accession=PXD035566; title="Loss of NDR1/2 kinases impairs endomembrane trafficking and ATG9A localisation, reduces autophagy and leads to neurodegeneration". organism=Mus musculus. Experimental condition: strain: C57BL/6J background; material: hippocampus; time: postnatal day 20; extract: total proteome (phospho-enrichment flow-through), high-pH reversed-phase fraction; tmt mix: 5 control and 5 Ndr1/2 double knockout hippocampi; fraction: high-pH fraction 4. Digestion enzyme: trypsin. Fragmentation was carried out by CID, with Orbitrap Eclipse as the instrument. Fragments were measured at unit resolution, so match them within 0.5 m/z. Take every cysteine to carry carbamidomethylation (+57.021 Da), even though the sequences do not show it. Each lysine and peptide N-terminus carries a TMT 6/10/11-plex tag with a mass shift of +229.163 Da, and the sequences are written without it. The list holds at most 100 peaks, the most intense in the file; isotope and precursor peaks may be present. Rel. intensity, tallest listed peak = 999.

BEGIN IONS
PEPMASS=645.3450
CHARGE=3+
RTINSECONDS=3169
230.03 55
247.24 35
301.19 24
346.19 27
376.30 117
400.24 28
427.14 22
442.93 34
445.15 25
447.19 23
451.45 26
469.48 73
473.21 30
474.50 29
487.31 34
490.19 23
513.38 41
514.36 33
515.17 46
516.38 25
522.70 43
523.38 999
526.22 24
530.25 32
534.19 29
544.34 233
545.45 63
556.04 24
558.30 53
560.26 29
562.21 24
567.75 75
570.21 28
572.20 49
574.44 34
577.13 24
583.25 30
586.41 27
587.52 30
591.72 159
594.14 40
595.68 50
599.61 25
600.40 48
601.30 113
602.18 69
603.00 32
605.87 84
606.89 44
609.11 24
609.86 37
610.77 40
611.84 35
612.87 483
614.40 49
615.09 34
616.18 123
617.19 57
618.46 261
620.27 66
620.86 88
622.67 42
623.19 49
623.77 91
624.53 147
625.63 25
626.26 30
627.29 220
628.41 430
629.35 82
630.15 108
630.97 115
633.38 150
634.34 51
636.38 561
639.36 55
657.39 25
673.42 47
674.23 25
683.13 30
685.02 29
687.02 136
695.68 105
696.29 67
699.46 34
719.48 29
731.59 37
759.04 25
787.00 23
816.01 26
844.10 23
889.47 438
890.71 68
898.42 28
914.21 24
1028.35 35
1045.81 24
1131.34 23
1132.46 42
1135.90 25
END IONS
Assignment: RSAPCEDPFTPAK (confidence 98%)
PTMs: only the fixed ones; Molecular formula: C79[13C]8H138N20[15N]2O25S; Error: -0.1 ppm; Matched intensity: 41%; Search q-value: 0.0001; Protein match: Nuclear pore complex protein Nup153 (Nup153, E9Q3G8); Position in protein: 585-597; Species: Mus musculus
Peak assignments:
- y1, 376.30
- b2, 473.21
- b7^2, 523.38
- y3 or b3, 544.34
- y4-H2O, 627.29
- y4-NH3, 628.41
- y4-NH3 13C, 629.35
- b9-H2O^2, 636.38
- b10-H2O^2 or y10-H2O^2, 687.02
- b10^2 or y10^2, 695.68
- y6, 889.47